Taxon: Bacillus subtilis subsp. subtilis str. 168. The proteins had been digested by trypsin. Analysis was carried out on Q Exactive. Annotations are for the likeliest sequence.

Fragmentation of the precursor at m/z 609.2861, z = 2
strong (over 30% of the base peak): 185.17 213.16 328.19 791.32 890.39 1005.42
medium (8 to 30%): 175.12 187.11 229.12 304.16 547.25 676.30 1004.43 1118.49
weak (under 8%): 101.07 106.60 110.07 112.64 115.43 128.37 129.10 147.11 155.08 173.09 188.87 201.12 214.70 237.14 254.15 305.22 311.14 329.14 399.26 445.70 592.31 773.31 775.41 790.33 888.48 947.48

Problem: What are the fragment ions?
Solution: 175.12 = y1 +R; 304.16 = y2 +E; 547.25 = y4 +NE; 676.30 = y5 +E; 791.32 = y6 +N[Deamidated]; 890.39 = y7 +V; 445.70 = y7++; 1005.42 = y8 +D; 1118.49 = y9 +L; 213.16 = b2 +VL; 328.19 = b3 +D; 773.31 = y6-H2O; 185.17 = a2; 201.12 = internal LD-CO; 229.12 = internal LD

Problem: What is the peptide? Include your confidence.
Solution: VLDVN[Deamidated]ENEER (confidence 99%)